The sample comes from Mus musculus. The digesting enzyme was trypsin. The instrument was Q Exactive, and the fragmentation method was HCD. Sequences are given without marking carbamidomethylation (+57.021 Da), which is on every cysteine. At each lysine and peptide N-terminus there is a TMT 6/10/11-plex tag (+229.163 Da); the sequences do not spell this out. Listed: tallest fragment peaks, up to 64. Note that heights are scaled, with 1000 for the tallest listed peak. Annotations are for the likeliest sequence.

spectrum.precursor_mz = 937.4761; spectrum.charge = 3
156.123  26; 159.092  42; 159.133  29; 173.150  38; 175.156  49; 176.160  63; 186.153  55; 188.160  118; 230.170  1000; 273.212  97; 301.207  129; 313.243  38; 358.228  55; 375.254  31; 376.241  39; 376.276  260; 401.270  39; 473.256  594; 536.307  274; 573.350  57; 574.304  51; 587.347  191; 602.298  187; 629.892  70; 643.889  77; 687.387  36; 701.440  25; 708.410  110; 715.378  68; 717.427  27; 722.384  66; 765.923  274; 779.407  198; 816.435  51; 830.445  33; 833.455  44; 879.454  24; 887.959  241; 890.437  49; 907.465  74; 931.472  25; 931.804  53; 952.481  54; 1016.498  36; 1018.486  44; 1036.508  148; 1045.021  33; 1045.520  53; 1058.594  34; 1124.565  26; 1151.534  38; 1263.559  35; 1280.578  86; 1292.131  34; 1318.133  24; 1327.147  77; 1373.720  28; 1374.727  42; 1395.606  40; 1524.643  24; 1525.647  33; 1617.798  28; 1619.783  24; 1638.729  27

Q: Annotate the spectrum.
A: y1 +K = 376.28, y2 +C = 536.31, y3 +W = 722.38, y4 +G = 779.41, y5 +Q = 907.47, y6 +E = 1036.51, y7 +D = 1151.53, y8 +E = 1280.58, y9 +D = 1395.61, y10 +E = 1524.64, b1 +A = 301.21, b2 +G = 358.23, b3 +D = 473.26, b4 +E = 602.30, b5 +L = 715.38, b6 +T = 816.44, b7^2 +K = 587.35, b8^2 +I = 643.89, b9^2 +E = 708.41, b10^2 +D = 765.92, b11^2 +E = 830.45, b12^2 +D = 887.96, b13^2 +E = 952.48, b15^2 +QG = 1045.02, y5-NH3 = 890.44, y8-NH3 = 1263.56, a1 = 273.21, a4 = 574.30, a5 = 687.39, precursor-H2O^3 = 931.47, precursor-NH3^3 = 931.80, int. ELTK = 701.44, immonium W = 159.09, intact tag = 230.17, b15^2 M+1 = 1045.52, y10 M+1 = 1525.65

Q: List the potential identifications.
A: AGDELTKIEDEDEQGWCK (0.99)

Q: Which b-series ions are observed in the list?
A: b1, b2, b3, b4, b5, b6, b7, b8, b9, b10, b11, b12, b13 and b15.

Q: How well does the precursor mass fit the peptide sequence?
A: m/z (calc) = 937.4756; error = +0.6 ppm.

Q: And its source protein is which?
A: Protein kinase C and casein kinase substrate in neurons protein 2 (Pacsin2, Q9WVE8), residues 449 to 466.